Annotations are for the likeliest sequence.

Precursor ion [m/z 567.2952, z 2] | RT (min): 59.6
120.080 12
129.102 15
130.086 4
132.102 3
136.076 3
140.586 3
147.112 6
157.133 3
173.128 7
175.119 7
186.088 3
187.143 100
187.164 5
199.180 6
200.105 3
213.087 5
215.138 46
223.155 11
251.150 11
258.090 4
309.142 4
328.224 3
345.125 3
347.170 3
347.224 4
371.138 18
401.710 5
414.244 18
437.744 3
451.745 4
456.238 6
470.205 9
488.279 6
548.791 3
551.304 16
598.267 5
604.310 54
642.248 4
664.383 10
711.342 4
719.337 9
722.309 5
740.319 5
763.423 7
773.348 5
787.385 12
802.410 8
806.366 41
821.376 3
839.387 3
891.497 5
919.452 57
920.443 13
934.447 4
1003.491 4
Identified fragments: y1 +K at 147.112 | y3 +SI at 347.224 | y5 +PC[+57.0215] at 604.310 | y6 +D at 719.337 | y7 +S at 806.366 | y8 +I at 919.452 | b2 +TL at 215.138 | b3 +I at 328.224 | y1-18 at 129.102 | y1-17 at 130.086 | a2 at 187.143 | internal-DP at 213.087 | internal-PC[+57.0215] at 258.090
Top candidate: TLISDPC[+57.0215]SIK 99%
Mods: carbamidomethylation on C7
Calculated monoisotopic mass: 1132.5798 Da
Intensity explained: 57%
Bond coverage: 6 of 9
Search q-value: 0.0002
Neutral mass: 1132.576 Da
Order not fixed by the main ion series: T1-L2, P6-C7, S8-I9

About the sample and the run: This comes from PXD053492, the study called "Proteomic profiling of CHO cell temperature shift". Species sampled: Cricetulus griseus. Experimental condition: strain: CHO-K1 (monoclonal antibody producing); material: cells; medium: SFM-II; treatment: temperature shift to 31 °C. The protease here was trypsin. Fragmentation by HCD; spectra measured on Orbitrap Eclipse.